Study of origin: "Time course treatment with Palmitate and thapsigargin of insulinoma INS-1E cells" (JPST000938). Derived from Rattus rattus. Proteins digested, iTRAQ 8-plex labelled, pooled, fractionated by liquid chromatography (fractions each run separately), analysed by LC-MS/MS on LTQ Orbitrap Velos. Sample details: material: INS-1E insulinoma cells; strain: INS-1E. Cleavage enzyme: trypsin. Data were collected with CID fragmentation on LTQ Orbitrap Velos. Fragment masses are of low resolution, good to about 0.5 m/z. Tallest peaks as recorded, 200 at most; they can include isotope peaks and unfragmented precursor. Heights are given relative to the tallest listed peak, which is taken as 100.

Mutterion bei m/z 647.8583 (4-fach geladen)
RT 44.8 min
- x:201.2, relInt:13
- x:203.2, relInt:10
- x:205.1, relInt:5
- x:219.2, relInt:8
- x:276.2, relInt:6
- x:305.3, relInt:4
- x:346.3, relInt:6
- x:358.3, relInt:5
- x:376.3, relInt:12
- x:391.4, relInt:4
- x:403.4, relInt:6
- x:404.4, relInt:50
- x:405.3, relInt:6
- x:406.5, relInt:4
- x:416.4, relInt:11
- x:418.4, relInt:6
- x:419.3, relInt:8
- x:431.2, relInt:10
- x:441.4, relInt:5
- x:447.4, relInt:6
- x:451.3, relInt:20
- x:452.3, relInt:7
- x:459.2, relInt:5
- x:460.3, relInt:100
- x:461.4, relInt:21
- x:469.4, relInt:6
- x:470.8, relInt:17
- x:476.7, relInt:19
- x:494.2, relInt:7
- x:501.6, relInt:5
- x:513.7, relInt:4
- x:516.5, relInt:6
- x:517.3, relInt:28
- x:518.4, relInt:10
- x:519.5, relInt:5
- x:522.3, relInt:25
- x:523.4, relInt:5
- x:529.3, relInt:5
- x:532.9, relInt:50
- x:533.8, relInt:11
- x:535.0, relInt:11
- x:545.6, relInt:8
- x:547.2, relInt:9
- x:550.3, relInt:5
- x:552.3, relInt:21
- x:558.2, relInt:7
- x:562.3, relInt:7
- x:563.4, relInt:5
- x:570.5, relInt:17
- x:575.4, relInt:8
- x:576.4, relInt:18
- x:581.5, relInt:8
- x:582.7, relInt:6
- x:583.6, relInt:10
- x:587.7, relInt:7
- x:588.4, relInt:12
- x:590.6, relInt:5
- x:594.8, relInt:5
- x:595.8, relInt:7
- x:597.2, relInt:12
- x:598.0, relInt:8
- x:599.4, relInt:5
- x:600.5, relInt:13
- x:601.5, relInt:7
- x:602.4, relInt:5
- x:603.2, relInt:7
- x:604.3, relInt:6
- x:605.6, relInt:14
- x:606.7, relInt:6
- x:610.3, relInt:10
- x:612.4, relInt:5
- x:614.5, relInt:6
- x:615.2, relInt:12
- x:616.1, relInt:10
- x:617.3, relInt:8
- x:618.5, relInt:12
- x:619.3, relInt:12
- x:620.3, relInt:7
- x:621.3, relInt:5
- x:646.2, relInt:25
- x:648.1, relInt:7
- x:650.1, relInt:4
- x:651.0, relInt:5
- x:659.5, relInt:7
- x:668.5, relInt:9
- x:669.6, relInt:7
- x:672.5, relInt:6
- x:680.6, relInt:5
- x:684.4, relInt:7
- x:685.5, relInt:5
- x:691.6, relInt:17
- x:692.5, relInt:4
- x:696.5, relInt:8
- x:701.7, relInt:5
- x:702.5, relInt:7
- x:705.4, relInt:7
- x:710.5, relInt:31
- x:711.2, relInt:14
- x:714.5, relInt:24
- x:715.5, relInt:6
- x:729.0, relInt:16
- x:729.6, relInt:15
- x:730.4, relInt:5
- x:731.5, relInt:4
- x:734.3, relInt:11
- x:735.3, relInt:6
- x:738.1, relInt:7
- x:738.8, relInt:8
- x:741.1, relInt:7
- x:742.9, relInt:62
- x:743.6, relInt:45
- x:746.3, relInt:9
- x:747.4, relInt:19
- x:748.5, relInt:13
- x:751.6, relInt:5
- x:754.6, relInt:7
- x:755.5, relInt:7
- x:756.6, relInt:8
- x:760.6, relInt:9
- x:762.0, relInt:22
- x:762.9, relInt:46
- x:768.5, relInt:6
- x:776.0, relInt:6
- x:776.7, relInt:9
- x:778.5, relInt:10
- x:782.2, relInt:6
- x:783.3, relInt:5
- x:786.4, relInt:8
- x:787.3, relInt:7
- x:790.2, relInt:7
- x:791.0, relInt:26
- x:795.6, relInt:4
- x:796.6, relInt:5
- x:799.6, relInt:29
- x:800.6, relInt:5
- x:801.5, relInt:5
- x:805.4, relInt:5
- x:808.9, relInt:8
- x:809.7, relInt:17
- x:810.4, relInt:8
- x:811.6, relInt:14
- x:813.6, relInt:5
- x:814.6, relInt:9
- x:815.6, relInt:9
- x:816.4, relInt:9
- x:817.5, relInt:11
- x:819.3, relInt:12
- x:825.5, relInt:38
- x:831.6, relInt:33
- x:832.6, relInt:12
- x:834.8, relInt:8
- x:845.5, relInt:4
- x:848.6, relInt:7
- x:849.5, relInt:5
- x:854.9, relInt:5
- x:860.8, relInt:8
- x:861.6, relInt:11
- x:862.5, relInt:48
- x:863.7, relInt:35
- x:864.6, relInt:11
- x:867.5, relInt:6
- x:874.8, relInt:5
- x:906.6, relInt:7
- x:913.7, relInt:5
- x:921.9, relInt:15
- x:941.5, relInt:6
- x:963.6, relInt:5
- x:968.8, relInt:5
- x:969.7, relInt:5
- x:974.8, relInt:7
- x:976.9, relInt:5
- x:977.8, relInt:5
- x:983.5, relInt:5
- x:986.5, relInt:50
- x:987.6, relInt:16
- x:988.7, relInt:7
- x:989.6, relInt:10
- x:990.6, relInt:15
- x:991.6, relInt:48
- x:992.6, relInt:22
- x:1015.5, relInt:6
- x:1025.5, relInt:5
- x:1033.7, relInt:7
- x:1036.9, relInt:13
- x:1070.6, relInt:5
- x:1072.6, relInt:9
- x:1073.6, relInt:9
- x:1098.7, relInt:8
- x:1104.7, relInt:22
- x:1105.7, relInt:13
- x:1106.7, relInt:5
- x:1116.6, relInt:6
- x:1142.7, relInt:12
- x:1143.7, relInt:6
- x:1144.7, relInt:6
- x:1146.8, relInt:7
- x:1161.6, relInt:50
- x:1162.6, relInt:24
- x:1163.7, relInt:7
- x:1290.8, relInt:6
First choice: (itraq8)-VLTEDELGHPEK(itraq8)GDAITR
Estimated confidence: very high, 99%
Modified residues: an iTRAQ 8-plex tag on the N-terminus and an iTRAQ 8-plex tag on K12
Chemical formula: C98[13C]14H186N30[15N]2O37
Calculated monoisotopic mass: 2587.4067 Da
Precursor mass error: -1.0 ppm
Bond coverage: 13 of 17
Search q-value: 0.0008
Precursor neutral mass: 2587.404 Da
Peaks accounted for:
ion	m/z
y(2)	276.2
a(1)	376.3
b(1)	404.4
b(1) iso1	405.3
y(4)	460.3
y(4) iso1	461.4
b(2)	517.3
b(2) iso1	518.4
y(7)^2+	532.9
y(5)	575.4
b(3)	618.5
b(14)^3+	710.5
y(10)^2+	714.5
y(11)^2+	742.9
b(4)	747.4
b(11)^2+	762.9
y(12)^2+	799.6
b(5)	862.5
b(6)	991.6
b(6) iso1	992.6
y(16)^2+	1036.9
b(7)	1104.7
b(7) iso1	1105.7
b(8)	1161.6
b(8) iso1	1162.6
y(9)	1290.8